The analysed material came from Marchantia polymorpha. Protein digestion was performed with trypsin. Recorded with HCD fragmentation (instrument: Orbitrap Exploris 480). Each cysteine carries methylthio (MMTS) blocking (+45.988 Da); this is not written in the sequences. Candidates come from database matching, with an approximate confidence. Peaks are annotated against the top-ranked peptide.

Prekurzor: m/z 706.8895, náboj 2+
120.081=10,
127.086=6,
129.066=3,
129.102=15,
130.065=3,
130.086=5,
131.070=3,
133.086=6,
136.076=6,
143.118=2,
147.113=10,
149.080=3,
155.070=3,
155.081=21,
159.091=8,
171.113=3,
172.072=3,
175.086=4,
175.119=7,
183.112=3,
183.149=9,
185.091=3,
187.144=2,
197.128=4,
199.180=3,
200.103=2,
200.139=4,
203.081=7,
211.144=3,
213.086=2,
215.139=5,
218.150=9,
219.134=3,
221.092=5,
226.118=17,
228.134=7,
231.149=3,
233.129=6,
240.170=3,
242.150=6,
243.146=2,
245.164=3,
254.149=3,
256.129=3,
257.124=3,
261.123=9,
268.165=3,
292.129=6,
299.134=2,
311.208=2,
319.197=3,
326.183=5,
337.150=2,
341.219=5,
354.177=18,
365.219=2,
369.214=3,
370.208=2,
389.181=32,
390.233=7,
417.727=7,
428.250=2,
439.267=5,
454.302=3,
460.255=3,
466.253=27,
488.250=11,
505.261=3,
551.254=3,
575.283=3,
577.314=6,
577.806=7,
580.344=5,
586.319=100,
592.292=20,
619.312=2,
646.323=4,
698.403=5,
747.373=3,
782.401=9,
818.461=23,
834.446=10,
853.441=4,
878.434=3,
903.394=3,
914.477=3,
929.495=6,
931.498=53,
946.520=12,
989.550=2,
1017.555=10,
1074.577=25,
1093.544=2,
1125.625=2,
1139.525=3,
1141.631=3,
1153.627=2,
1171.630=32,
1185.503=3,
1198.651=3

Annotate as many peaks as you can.
147.113 -> y1 +K, 218.150 -> y2 +A, 319.197 -> y3 +T, 390.233 -> y4 +A, 505.261 -> y5 +D, 592.292 -> y6 +S, 818.461 -> y8 +LL, 946.520 -> y9 +Q, 1017.555 -> y10 +A, 1074.577 -> y11 +G, 1171.630 -> y12 +P, 586.319 -> y12^2+, 129.066 -> b2 +AG, 242.150 -> b3 +I, 129.102 -> y1-H2O, 130.086 -> y1-NH3, 200.139 -> y2-H2O, 929.495 -> y9-NH3, 1153.627 -> y12-H2O, 577.806 -> y12-NH3^2+, 577.314 -> b7-H2O, 226.118 -> internal PGA, 257.124 -> internal GAQ, 268.165 -> internal GIP, 354.177 -> internal PGAQ, 370.208 -> internal GAQL, 580.344 -> internal PGAQLL

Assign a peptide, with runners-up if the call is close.
AGIPGAQLLSDATAK
Est. probability: 99%

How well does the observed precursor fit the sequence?
The expected m/z is 706.8908, making the error -1.9 ppm.

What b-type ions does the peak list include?
b2 and b3.

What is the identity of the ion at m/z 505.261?
Ion: y5. m/z: 505.261. Corresponds to the last 5 residues (DATAK), charge 1+.